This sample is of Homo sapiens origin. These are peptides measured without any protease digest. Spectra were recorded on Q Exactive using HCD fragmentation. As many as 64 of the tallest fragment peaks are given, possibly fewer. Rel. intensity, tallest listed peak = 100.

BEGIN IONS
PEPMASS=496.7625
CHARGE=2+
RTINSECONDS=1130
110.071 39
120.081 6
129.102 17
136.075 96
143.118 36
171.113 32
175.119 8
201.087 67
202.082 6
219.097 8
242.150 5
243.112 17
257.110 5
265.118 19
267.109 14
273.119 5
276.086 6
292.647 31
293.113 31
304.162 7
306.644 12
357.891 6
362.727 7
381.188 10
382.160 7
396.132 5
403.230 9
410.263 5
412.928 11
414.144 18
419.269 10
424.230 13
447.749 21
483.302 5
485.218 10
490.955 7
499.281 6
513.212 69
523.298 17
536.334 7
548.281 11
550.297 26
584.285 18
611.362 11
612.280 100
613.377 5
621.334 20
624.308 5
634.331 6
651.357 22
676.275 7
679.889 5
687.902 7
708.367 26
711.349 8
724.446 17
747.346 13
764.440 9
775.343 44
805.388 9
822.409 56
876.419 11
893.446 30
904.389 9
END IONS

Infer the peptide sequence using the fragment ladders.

Converting the precursor at m/z 496.7625 (2+) to neutral mass gives 991.510 Da.

Here is the y series, read from the C-terminus and starting from water plus a proton (19.018):
y1 175.119: +156.101 = R
y2 304.162: +129.043 = E
y3 403.230: +99.068 = V
y4 550.297: +147.067 = F
y5 621.334: +71.037 = A
y6 708.367: +87.033 = S
y7 822.409: +114.042 = N
y8 893.446: +71.037 = A
MH+ minus the last y ion: 99.07 = V

It matches VANSAFVER, which is 991.509 Da by calculation.

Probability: 0.99
Fragment annotation: [(175.119, "y1+ +R"), (304.162, "y2+ +E"), (403.230, "y3+ +V"), (550.297, "y4+ +F"), (621.334, "y5+ +A"), (708.367, "y6+ +S"), (822.409, "y7+ +N"), (893.446, "y8+ +A"), (171.113, "b2+ +VA"), (805.388, "y7-NH3+"), (876.419, "y8-NH3+"), (143.118, "a2+"), (273.119, "int. ANS"), (120.081, "F immonium")]